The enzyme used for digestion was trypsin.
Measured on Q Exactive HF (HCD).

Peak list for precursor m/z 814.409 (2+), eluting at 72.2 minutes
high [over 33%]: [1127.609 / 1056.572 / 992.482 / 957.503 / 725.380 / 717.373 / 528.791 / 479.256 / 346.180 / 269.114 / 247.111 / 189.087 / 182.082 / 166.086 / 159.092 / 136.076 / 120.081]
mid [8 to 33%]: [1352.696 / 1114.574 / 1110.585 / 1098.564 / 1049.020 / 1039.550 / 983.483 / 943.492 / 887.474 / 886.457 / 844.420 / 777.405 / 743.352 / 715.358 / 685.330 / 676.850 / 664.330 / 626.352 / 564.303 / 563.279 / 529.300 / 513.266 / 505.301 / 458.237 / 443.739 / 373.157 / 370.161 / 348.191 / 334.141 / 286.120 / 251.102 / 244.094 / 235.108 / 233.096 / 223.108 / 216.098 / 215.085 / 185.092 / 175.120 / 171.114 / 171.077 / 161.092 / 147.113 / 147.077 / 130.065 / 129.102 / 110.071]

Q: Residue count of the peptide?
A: Its length is 15 residues.

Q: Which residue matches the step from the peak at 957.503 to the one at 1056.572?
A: Peak-to-peak difference 99.069; matches valine (V), residue mass 99.068.

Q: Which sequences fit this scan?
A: LPSLTNPYAVAMTSY 99%

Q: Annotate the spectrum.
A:
- 136.076: immonium Y
- 182.082: y1
- 251.102: y2-H2O
- 269.114: y2
- 370.161: y3
- 513.266: int. PSLTN
- 626.352: b6
- 957.503: b9
- 1039.550: b10-NH3
- 1056.572: b10
- 1110.585: b11-NH3
- 1127.609: b11

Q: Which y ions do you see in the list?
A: y1, y2 and y3.

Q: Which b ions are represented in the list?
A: b6, b9, b10 and b11.

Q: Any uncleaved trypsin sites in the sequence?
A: No, none.